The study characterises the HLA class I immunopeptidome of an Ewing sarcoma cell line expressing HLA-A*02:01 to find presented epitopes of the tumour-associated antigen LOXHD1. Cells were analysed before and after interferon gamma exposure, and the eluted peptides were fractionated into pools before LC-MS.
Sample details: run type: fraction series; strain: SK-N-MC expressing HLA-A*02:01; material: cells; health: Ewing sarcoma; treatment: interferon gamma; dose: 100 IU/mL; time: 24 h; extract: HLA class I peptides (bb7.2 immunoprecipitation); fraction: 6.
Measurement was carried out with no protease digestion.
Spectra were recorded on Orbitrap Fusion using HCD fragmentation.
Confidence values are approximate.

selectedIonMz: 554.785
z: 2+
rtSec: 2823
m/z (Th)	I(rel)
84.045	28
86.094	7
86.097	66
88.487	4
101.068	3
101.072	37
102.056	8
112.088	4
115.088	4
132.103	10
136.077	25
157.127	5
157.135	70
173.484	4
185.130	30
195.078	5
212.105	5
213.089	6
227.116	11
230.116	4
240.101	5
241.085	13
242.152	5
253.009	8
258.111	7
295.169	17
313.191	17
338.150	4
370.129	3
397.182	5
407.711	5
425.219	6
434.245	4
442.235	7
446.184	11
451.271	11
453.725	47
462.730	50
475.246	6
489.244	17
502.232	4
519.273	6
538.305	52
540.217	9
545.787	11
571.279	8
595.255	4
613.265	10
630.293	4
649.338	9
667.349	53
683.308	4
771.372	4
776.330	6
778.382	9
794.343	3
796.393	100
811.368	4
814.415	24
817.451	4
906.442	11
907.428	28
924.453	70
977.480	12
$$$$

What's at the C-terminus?
Leucine or isoleucine (L/I)

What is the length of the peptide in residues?
It contains 9 residues.

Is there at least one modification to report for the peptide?
The answer is no.

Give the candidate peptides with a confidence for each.
ALQEESRYL
Assignment confidence: very high, 99%

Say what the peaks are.
y1+ 132.10; y2+ 295.17; y3+ 451.27; y4+ 538.31; y5+ 667.35; y6+ 796.39; y7+ 924.45; y7++ 462.73; y8++ 519.27; b2+ 185.13; b3+ 313.19; b4+ 442.24; b5+ 571.28; b7+ 814.42; b7++ 407.71; b8+ 977.48; b8++ 489.24; y3-NH3+ 434.25; y5-H2O+ 649.34; y6-H2O+ 778.38; y7-H2O+ 906.44; y7-NH3+ 907.43; y7-H2O++ 453.73; a2+ 157.14; precursor-H2O++ 545.79; internal QE-CO 230.12; internal QE-H2O 240.10; internal LQ 242.15; internal QE 258.11; internal EESR 502.23; imm E-H2O 84.05; imm L/I 86.10; imm Q 101.07; imm E 102.06; imm R-NH3 112.09; imm Y 136.08